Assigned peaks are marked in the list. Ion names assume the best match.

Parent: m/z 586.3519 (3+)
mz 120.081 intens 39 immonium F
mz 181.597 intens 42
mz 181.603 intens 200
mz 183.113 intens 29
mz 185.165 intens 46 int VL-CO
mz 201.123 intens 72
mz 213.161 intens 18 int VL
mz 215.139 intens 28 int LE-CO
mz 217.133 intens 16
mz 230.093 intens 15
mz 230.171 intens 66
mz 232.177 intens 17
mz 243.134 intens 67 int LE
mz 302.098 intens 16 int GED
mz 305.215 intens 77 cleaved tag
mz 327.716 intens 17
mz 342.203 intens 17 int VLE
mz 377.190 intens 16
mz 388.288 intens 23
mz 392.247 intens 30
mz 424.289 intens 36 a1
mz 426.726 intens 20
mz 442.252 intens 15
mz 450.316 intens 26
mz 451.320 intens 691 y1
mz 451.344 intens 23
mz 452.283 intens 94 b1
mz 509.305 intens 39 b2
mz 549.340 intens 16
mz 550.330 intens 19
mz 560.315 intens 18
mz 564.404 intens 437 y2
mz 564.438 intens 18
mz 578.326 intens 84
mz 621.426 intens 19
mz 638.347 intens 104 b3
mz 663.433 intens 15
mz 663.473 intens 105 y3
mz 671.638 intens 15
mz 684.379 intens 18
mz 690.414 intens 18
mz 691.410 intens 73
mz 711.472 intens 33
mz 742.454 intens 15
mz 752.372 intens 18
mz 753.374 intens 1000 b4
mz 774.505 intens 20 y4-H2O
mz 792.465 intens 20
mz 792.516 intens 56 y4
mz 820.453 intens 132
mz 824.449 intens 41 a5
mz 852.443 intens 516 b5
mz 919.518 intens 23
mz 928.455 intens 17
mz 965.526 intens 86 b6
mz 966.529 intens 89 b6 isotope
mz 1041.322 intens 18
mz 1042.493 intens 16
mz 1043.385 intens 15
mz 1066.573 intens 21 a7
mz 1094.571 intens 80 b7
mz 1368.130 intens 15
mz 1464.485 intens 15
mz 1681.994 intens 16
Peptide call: [TMTpro]-FGEDVLEVIK[TMTpro]
Estimated confidence: 99%
Mods: a TMTpro tag on the N-terminus and a TMTpro tag on K10 | Molecular formula: C69[13C]14H135N13[15N]4O23 | Calculated mass: 1756.0268 Da | Mass error: +4.0 ppm | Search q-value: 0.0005 | Protein: Dedicator of cytokinesis protein 7 (Dock7, Q8R1A4) | Residues: 1875-1884 | Measured neutral mass: 1756.034 Da

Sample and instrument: Sample origin: Mus musculus. Conditions of this sample: multiplex: pooled TMTpro-16plex channels of mixed experimental conditions. Protease for the digest: trypsin. Instrument = Orbitrap Eclipse; fragmentation = HCD.